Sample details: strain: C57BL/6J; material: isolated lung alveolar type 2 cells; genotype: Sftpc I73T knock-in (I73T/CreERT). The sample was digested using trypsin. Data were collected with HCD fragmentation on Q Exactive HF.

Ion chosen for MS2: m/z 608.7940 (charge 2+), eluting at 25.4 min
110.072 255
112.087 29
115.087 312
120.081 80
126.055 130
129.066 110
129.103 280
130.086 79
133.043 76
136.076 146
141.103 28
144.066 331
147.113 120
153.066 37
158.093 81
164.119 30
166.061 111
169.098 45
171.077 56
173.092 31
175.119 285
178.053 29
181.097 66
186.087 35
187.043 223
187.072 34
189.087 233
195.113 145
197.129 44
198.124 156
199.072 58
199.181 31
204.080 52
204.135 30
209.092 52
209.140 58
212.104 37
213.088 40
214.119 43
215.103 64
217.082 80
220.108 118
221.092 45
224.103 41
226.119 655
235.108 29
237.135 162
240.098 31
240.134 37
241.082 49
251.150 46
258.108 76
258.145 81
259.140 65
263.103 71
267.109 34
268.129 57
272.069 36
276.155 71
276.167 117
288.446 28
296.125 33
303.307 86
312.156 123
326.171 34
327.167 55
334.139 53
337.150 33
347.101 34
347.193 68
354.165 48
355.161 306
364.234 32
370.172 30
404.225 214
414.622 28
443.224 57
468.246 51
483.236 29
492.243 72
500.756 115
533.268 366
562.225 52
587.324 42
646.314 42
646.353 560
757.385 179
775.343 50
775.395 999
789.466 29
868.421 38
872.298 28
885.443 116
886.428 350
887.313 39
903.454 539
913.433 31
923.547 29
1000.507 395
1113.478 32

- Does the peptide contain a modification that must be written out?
  No, there is none to report.

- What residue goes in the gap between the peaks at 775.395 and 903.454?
  Measured gap 128.059 versus residue mass 128.059: a match to glutamine (Q).

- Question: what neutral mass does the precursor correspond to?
  Evaluating 2 × (m/z − 1.00728) gives 1215.573 Da.

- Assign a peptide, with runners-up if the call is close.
  DTPQELEQTR
Confidence: 99%

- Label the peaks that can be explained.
  immonium R-NH3 at 112.087, y(1)-NH3 at 158.093, y(1) at 175.119, a(2) at 189.087, int(PQ-CO) at 198.124, b(2)-H2O at 199.072, b(2) at 217.082, int(PQ) at 226.119, int(QE-H2O) at 240.098, int(QE) at 258.108, y(2)-NH3 at 259.140, y(2) at 276.167, b(3)-H2O at 296.125, int(TPQ) at 327.167, int(PQE-H2O) at 337.150, int(PQE) at 355.161, y(3) at 404.225, y(7)-H2O++ at 443.224, int(PQEL) at 468.246, y(8)-NH3++ at 492.243, y(8)++ at 500.756, y(4) at 533.268, y(5) at 646.353, y(6)-H2O at 757.385, y(6) at 775.395, y(7)-H2O at 885.443, y(7)-NH3 at 886.428, y(7) at 903.454, y(8) at 1000.507

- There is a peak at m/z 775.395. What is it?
  For m/z 775.395, the assignment is y(6): the last 6 residues (ELEQTR), charge 1+.

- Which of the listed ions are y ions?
  y1, y2, y3, y4, y5, y6, y7 and y8.